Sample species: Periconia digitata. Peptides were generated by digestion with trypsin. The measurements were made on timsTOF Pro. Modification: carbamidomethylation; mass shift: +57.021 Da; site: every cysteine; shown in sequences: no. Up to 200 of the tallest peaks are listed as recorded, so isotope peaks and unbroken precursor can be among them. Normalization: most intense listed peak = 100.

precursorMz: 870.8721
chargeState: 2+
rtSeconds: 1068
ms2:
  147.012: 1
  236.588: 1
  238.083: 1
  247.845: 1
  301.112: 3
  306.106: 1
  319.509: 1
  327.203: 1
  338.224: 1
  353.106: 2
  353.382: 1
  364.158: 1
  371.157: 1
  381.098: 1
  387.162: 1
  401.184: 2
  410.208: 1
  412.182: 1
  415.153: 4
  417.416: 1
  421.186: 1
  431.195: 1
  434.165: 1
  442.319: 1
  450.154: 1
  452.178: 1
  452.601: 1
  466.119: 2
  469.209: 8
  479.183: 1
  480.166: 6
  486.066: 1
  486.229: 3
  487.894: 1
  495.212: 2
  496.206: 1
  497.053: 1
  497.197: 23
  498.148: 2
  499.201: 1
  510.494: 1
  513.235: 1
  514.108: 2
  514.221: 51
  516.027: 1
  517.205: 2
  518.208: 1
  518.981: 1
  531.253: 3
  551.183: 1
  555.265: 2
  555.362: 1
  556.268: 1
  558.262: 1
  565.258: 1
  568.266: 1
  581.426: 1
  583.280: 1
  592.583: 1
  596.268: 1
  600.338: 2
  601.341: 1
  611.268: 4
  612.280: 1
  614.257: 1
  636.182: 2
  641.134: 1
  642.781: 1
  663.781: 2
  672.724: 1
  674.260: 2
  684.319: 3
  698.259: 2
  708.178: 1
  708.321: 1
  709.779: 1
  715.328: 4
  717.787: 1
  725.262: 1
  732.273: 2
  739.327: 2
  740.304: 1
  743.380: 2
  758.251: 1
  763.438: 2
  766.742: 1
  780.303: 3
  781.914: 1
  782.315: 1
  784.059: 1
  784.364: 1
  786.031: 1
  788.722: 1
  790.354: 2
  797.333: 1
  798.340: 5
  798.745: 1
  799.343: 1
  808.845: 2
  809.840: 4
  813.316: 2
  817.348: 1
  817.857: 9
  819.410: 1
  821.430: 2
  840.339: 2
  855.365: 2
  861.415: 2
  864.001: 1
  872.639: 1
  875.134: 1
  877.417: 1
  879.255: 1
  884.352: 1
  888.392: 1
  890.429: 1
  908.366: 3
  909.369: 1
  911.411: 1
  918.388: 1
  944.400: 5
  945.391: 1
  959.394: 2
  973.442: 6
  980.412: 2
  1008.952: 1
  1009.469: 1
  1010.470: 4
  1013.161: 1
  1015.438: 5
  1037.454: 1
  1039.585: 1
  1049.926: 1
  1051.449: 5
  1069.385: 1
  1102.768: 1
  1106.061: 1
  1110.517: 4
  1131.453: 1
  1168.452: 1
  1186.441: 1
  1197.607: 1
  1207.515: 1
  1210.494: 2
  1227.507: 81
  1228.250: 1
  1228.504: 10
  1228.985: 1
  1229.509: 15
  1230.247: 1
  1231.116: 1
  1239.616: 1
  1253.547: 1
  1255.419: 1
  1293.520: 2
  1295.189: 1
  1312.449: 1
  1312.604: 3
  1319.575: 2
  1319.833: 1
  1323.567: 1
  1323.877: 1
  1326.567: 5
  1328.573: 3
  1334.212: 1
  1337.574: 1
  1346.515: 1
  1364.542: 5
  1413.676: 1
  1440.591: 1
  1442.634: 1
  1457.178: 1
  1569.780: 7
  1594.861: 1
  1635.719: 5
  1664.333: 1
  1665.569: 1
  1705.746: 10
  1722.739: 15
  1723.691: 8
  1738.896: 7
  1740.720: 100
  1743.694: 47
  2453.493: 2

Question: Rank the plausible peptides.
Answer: NGENVPDACTQCFTK (prob. 90%)

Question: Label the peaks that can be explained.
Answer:
1740.720  precursor+
1227.507  y10+
514.221  b5+
497.197  b5-NH3+
1229.509  y10+ M+2
1228.504  y10+ M+1
944.400  y7+
1015.438  y8+
1326.567  y11+
415.153  b4+
611.268  b6+
301.112  b3+
486.229  a5+
780.303  b8-NH3+
663.781  y11++
555.265  y4+
1210.494  y10-NH3+
387.162  a4+
1168.452  b11-H2O+
614.257  y10++
583.280  a6+
784.364  y6+
556.268  y4+ M+1
797.333  b8+
496.206  b5-H2O+
1440.591  y12+
1346.515  b12+

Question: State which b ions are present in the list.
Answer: b3, b4, b5, b6, b8 and b12.

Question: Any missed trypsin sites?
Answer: Count: 0.